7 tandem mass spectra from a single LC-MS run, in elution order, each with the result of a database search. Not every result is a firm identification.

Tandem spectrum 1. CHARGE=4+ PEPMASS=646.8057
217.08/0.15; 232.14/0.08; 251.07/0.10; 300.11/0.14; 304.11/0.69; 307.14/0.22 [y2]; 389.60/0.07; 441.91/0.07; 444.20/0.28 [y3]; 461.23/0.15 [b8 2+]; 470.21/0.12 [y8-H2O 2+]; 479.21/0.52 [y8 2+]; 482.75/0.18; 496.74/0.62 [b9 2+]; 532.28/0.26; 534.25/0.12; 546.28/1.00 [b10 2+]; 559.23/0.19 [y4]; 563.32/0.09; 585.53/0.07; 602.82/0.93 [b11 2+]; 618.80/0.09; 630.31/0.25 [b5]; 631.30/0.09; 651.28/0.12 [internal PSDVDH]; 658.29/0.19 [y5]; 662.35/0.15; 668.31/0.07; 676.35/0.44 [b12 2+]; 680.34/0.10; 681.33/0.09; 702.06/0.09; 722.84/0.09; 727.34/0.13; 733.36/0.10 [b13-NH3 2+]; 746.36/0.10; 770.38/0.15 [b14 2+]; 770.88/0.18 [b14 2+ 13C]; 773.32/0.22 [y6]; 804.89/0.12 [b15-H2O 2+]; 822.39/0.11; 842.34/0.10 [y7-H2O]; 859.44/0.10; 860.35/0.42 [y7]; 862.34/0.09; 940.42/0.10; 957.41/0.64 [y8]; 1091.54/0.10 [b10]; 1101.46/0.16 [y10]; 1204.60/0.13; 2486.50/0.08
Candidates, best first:
- LNQHHPGHAVIFMGSPSDVDHC[Carbamidomethyl]K at M+1 [0.99]
Molecular formula: C111H167N35O33S2
Explained intensity: 66%
Bond coverage: 15 of 22
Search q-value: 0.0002
Residues whose order the peaks leave open: L1-H5, P6-H8, C22-K23

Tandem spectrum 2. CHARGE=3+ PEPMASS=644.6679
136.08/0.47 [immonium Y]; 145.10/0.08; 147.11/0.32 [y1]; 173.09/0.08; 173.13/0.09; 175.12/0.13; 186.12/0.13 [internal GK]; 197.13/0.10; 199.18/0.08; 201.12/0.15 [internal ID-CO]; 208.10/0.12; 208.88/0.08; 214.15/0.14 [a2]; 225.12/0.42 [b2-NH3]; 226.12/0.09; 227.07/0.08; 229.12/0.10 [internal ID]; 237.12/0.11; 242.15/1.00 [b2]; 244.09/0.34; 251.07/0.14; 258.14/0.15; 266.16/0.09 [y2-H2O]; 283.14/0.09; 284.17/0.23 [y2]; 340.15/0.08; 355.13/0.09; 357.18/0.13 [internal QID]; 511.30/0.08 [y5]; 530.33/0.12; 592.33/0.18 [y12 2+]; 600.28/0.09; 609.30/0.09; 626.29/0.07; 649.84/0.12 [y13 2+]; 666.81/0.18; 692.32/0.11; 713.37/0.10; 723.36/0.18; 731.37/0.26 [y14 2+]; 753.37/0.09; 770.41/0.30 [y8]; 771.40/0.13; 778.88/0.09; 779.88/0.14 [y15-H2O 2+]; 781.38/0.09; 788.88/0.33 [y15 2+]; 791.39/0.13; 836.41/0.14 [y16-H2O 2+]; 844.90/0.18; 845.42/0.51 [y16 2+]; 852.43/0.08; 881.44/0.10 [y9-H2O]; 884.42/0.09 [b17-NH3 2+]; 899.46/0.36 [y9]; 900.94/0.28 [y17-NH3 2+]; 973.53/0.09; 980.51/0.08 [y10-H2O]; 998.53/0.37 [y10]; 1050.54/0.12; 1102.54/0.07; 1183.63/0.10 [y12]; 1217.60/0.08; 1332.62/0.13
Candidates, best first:
- LQIDYN[Deamidated]GKVEGTTGGIHK at M+1 [0.90]
Molecular formula: C84H135N23O29
Explained intensity: 62%
Bond coverage: 11 of 17
Residues whose order the peaks leave open: L1-Q2, G7-K8, G11-T13, G14-I16

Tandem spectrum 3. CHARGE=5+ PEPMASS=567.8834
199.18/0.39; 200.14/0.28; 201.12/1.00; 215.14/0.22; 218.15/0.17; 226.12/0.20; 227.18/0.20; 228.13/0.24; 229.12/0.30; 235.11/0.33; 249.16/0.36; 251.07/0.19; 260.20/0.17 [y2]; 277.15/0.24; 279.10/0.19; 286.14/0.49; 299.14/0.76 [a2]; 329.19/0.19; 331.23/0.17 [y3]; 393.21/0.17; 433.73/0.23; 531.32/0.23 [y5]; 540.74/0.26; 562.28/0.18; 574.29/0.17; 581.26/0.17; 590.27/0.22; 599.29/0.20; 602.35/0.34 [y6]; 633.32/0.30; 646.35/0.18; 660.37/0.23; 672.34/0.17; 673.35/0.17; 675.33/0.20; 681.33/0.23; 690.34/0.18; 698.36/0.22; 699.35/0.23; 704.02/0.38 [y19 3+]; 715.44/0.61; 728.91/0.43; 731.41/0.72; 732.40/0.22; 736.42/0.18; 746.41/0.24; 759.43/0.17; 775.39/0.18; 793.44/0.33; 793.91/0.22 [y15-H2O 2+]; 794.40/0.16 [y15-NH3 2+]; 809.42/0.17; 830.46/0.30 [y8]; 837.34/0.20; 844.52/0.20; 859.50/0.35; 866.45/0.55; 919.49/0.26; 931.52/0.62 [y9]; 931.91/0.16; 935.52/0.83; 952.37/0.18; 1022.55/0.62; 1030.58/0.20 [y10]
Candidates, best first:
- YYDLGLPHRDDTDDKVTVEAAEAIK at M+1 [0.90]
Molecular formula: C124H192N32O44
Explained intensity: 19%
Bond coverage: 8 of 24
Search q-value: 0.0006
Residues whose order the peaks leave open: Y1-L6, P7-K15, V18-E19, A21-E22, I24-K25

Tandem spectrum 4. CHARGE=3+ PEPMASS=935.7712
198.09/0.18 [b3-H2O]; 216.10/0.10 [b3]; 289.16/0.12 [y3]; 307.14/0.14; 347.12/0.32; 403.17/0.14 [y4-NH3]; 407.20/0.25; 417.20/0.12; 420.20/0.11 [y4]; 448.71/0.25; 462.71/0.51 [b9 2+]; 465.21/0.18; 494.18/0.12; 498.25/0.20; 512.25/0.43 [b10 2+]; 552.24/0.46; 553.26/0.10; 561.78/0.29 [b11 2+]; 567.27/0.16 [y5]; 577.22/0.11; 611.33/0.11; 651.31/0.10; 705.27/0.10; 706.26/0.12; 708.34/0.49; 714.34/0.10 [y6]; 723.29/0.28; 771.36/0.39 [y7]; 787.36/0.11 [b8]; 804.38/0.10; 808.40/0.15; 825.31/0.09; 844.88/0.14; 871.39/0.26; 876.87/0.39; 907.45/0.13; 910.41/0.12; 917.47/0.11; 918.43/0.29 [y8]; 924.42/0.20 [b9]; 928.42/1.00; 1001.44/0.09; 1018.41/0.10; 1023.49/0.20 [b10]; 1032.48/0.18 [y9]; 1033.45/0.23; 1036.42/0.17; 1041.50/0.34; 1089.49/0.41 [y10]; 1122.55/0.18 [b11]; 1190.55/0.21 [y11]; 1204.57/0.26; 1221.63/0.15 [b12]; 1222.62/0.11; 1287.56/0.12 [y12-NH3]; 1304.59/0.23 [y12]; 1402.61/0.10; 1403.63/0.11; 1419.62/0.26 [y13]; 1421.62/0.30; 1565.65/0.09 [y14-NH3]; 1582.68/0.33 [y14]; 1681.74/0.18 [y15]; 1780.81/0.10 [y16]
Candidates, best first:
- GSAVNKDDHVVVYDNTGNFGFFMGGR at M+2 [0.99]
Molecular formula: C123H179N35O39S
Explained intensity: 43%
Bond coverage: 17 of 25
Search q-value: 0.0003
Residues whose order the peaks leave open: G1-A3, V4-D8, G24-R26

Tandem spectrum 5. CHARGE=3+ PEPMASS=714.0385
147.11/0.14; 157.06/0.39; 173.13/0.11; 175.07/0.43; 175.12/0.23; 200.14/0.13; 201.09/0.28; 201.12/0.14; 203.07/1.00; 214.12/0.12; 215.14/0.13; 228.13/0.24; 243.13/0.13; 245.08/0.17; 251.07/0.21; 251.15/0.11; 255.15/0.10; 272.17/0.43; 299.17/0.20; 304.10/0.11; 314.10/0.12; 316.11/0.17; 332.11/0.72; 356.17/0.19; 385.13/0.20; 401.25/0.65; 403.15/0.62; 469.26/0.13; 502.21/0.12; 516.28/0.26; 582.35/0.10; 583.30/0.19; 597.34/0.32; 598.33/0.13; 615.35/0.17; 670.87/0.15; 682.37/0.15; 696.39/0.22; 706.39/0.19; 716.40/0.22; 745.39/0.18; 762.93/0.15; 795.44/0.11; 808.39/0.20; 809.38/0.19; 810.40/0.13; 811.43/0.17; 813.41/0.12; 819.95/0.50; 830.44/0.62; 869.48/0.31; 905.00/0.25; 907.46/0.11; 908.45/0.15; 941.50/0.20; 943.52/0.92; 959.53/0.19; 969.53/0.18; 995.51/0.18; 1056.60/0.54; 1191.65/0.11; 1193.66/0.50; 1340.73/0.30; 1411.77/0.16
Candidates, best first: no confident match

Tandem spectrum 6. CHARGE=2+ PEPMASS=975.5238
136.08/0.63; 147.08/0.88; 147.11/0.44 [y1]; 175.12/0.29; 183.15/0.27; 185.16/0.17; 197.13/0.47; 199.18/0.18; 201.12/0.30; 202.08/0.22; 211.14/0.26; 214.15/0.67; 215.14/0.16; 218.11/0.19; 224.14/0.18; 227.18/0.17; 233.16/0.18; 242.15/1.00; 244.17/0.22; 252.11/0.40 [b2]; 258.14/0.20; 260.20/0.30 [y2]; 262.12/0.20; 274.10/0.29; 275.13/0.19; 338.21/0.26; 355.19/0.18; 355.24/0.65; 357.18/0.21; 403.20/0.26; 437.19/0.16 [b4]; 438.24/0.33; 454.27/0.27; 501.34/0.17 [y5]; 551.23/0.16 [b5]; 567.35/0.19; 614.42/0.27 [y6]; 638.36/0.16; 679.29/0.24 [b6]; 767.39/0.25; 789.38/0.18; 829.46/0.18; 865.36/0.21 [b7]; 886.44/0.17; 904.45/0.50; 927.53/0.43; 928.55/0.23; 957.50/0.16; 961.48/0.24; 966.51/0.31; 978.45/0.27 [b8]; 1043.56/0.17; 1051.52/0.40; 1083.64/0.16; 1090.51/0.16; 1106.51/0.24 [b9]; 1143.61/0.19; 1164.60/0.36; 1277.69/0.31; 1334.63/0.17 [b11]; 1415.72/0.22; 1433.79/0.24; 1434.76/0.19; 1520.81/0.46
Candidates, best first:
- HNNANQWLQIDLGALLK at M+2 [0.99]
Molecular formula: C87H138N26O25
Explained intensity: 16%
Bond coverage: 11 of 16
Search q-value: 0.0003
Residues whose order the peaks leave open: H1-N2, N3-A4, I10-D11, G13-L15

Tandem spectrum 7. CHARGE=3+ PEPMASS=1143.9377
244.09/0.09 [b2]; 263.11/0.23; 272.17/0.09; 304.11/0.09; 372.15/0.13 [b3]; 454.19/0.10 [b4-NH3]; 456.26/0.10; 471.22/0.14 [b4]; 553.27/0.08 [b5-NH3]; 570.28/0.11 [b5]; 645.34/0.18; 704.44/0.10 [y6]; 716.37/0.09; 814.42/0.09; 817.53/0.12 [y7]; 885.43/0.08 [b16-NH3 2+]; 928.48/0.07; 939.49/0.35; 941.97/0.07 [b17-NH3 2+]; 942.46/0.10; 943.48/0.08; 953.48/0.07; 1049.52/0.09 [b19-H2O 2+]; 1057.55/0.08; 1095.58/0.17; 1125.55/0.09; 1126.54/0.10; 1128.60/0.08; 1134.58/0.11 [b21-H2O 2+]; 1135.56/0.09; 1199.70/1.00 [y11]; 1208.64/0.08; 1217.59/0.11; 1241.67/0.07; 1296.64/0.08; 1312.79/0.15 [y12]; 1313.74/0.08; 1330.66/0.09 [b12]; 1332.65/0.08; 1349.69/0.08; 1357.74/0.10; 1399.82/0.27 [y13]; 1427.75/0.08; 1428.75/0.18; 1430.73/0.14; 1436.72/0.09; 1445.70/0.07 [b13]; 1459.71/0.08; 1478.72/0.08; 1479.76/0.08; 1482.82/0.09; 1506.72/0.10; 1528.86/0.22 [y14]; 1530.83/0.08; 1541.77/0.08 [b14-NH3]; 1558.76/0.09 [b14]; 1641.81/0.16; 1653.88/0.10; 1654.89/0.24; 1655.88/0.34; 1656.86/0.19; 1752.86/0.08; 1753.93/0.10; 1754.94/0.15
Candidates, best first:
- QDQVVYTGPVKDDINNLESIGPEVITTLTIR at M+2 [0.80]
- QDQVVYTGPVKDDIN[Deamidated]NLESIGPEVITTLTIR at M+1 [0.05]
- QDQVVYTGPVKDDINN[Deamidated]LESIGPEVITTLTIR at M+1 [0.05]
Either deamidation, or the instrument picked a heavier isotope.

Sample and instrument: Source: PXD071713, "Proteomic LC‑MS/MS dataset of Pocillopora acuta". Material from Pocillopora acuta was analysed. Sample details: material: whole larvae (pool of 10); time: stage 4 settler. Enzyme used for proteolysis: trypsin. How were the spectra acquired? On Q Exactive HF, using HCD.